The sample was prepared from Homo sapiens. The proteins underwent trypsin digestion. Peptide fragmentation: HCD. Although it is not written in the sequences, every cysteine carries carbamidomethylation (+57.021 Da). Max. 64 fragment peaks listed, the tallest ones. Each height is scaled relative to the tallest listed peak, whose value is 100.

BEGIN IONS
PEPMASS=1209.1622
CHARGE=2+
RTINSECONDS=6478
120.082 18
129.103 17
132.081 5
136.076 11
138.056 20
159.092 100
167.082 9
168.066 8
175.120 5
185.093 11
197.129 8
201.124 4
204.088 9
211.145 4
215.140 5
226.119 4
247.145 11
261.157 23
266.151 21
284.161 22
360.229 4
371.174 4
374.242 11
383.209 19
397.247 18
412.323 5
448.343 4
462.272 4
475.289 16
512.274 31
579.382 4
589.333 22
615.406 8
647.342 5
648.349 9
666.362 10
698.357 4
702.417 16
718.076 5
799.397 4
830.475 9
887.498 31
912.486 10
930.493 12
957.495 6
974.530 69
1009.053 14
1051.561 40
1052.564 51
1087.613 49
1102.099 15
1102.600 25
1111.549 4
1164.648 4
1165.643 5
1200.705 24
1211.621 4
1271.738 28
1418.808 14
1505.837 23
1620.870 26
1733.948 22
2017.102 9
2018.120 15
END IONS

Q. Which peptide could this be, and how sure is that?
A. LTWPSVLDSFALLSGQLNTLNK
Match confidence: 99%

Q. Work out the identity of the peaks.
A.
y2 261.157
y3 374.242
y4 475.289
y5 589.333
y6 702.417
y7 830.475
y8 887.498
y9 974.530
y10 1087.613
y11 1200.705
y12 1271.738
y13 1418.808
y14 1505.837
y15 1620.870
y16 1733.948
y19 2017.102
y19++ 1009.053
y20++ 1102.099
b2 215.140
b8 912.486
y1-H2O 129.103
y9-NH3 957.495
b2-H2O 197.129
b3-H2O 383.209
b6-H2O 666.362
int PS-H2O 167.082
int PS 185.093
int LS 201.124
int PSV-H2O 266.151
int PSV 284.161
int WPS 371.174
int PSVL 397.247
int PSVLD 512.274
immonium F 120.082
immonium W 159.092
y20++ M+1 1102.600
y19 M+1 2018.120

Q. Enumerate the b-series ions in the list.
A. b2 and b8.

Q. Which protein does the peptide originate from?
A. Mediator of RNA polymerase II transcription subunit 8 (MED8, Q96G25), residues 40 to 61.

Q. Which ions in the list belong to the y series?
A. y2, y3, y4, y5, y6, y7, y8, y9, y10, y11, y12, y13, y14, y15, y16, y19 and y20.

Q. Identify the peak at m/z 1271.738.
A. Peak m/z 1271.738 -> y12: the last 12 residues (ALLSGQLNTLNK), charge 1+.